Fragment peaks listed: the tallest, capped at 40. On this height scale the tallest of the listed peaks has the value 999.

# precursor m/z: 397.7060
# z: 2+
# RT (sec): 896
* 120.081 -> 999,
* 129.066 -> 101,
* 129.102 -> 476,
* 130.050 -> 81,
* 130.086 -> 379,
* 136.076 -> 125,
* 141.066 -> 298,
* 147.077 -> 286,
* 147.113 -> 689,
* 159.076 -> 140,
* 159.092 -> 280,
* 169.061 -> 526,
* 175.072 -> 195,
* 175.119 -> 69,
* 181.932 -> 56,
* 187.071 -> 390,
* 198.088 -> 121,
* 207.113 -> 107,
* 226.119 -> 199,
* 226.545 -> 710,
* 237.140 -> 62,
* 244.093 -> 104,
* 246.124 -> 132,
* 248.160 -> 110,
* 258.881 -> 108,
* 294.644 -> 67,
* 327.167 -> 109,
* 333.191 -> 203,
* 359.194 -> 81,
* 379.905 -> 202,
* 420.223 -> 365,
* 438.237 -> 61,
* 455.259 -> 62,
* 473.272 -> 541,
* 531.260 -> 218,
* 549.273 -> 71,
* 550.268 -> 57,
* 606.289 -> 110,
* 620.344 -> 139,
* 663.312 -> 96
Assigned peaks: imm F = 120.081, y1-H2O = 129.102, y1-NH3 = 130.086, a2 = 147.077, y1 = 147.113, b2 = 175.072, y4^2 = 237.140, y2 = 248.160, int. PQT = 327.167, y3-NH3 = 359.194, y4-H2O = 455.259, y4 = 473.272, y5 = 620.344
Peptide call: SSFPQTK, probability 95%
Modifications: none | Chemical formula: C35H55N9O12 | Error: +0.5 ppm | Matched intensity: 45% | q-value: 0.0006 | Observed mass: 793.397 Da | Order not shown by the fragments: P4-Q5
Likely interfering peptide: EGGESWK/2 at m/z 396.68, with b2 = 187.071, b3 = 244.093, y2 = 333.191, y3 = 420.223, y5 = 606.289, y6 = 663.312

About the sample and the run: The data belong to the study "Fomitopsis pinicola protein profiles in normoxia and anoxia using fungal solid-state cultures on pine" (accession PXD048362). The sample comes from Fomitopsis pinicola. For digestion, trypsin was used. The spectra were recorded on Orbitrap Exploris 480.